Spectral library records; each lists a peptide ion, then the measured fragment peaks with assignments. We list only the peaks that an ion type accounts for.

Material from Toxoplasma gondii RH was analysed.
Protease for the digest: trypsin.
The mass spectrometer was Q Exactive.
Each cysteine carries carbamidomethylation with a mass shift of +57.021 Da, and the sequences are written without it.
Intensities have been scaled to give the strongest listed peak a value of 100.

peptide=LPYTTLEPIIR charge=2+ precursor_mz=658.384
x=136.076, I=32, label=imm Y
x=175.119, I=16, label=y1
x=183.149, I=37, label=a2
x=211.144, I=42, label=b2
x=215.139, I=2, label=internal TL
x=233.128, I=49, label=internal PY-CO
x=237.123, I=5, label=internal YT-CO
x=261.123, I=33, label=internal PY
x=265.118, I=6, label=internal YT
x=271.176, I=3, label=y2-NH3
x=288.203, I=3, label=y2
x=344.159, I=10, label=internal PYT-H2O
x=356.195, I=2, label=b3-H2O
x=362.170, I=19, label=internal PYT
x=374.207, I=10, label=b3
x=457.244, I=4, label=b4-H2O
x=462.777, I=2, label=y8-H2O++
x=463.220, I=4, label=internal PYTT
x=475.254, I=6, label=b4
x=481.313, I=6, label=y4-NH3
x=498.339, I=56, label=y4
x=544.311, I=7, label=y9-H2O++
x=548.308, I=3, label=a5
x=558.292, I=7, label=b5-H2O
x=576.303, I=5, label=b5
x=592.836, I=34, label=y10-H2O++
x=601.842, I=34, label=y10++
x=609.375, I=3, label=y5-H2O
x=627.381, I=33, label=y5
x=649.377, I=6, label=p-H2O++
x=705.344, I=4, label=internal PYTTLE
x=740.465, I=36, label=y6
x=818.436, I=2, label=b7
x=841.512, I=57, label=y7
x=924.556, I=5, label=y8-H2O
x=942.560, I=100, label=y8
x=1087.611, I=6, label=y9-H2O
x=1105.624, I=71, label=y9
x=1202.677, I=11, label=y10
Posterior probability: 99%

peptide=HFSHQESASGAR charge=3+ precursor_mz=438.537
x=101.071, I=36, label=imm Q
x=110.072, I=100, label=imm H
x=175.119, I=21, label=y1
x=225.099, I=6, label=internal SH
x=255.115, I=7, label=b4++
x=257.140, I=16, label=a2
x=285.134, I=30, label=b2
x=303.177, I=7, label=y3
x=319.146, I=44, label=b5++
x=354.155, I=13, label=b3-H2O
x=372.166, I=11, label=b3
x=383.667, I=32, label=b6++
x=390.209, I=34, label=y4
x=394.189, I=33, label=y8-H2O++
x=418.178, I=15, label=b7-H2O++
x=427.183, I=14, label=b7++
x=432.863, I=32, label=p-NH3+++
x=461.247, I=30, label=y5
x=463.212, I=7, label=y9-NH3++
x=471.721, I=20, label=y9++
x=481.230, I=15, label=a4
x=509.226, I=37, label=b4
x=515.236, I=5, label=y10++
x=548.279, I=74, label=y6
x=588.772, I=6, label=y11++
x=659.305, I=6, label=y7-H2O
x=677.320, I=42, label=y7
x=788.356, I=6, label=y8-NH3
x=805.378, I=19, label=y8
Posterior probability: 99%

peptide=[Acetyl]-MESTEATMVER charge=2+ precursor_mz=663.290
x=102.055, I=39, label=imm E
x=104.053, I=20, label=imm M
x=146.063, I=42, label=a1
x=174.058, I=72, label=b1
x=175.119, I=41, label=y1
x=303.101, I=45, label=b2
x=304.161, I=17, label=y2
x=372.121, I=31, label=b3-H2O
x=403.228, I=20, label=y3
x=534.269, I=19, label=y4
x=602.207, I=16, label=b5-H2O
x=635.316, I=50, label=y5
x=706.357, I=100, label=y6
x=835.398, I=69, label=y7
x=936.440, I=44, label=y8
x=1023.476, I=57, label=y9
Posterior probability: 99%

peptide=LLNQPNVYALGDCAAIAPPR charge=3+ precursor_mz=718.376
x=133.043, I=12, label=imm C(cam)
x=136.076, I=30, label=imm Y
x=157.134, I=7, label=internal AL-CO
x=169.097, I=4, label=internal AP
x=175.119, I=27, label=y1
x=185.129, I=7, label=internal AL
x=199.180, I=9, label=a2
x=212.103, I=7, label=internal PN
x=227.175, I=7, label=b2
x=228.134, I=4, label=internal LN
x=242.150, I=4, label=internal ALG
x=243.109, I=10, label=internal NQ
x=272.171, I=6, label=y2
x=286.140, I=7, label=internal LGD
x=303.111, I=8, label=internal CAA
x=311.171, I=11, label=internal PNV
x=333.084, I=7, label=internal GDC
x=341.218, I=4, label=b3
x=351.215, I=7, label=y3-H2O
x=352.197, I=12, label=y3-NH3
x=356.192, I=5, label=internal LNQ
x=357.176, I=4, label=internal ALGD
x=369.224, I=100, label=y3
x=440.261, I=73, label=y4
x=469.278, I=12, label=b4
x=553.346, I=46, label=y5
x=624.382, I=38, label=y6
x=695.418, I=20, label=y7
x=762.415, I=8, label=b7-NH3
x=779.438, I=21, label=b7
x=855.447, I=10, label=y8
x=925.469, I=6, label=b8-NH3
x=942.507, I=12, label=b8
x=970.478, I=7, label=y9
x=996.508, I=7, label=b9-NH3
x=1013.543, I=22, label=b9
x=1027.500, I=23, label=y10
x=1126.621, I=8, label=b10
x=1140.581, I=5, label=y11
Posterior probability: 99%

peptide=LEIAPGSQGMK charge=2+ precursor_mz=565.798
x=102.056, I=4, label=imm E
x=129.102, I=4, label=y1-H2O
x=147.113, I=1, label=y1
x=157.134, I=6, label=internal IA-CO
x=185.128, I=6, label=internal IA
x=215.139, I=45, label=a2
x=242.114, I=1, label=internal PGS
x=243.134, I=84, label=b2
x=314.170, I=5, label=internal EIA
x=335.175, I=4, label=y3
x=352.673, I=27, label=y7++
x=356.218, I=21, label=b3
x=370.171, I=3, label=internal PGSQ
x=388.191, I=1, label=y8++
x=427.255, I=4, label=b4
x=463.232, I=3, label=y4
x=550.266, I=4, label=y5
x=558.231, I=2, label=internal PGSQGM
x=607.286, I=9, label=y6
x=704.339, I=100, label=y7
x=757.365, I=2, label=y8-H2O
x=775.375, I=31, label=y8
x=888.460, I=25, label=y9
x=1017.494, I=3, label=y10
Posterior probability: 99%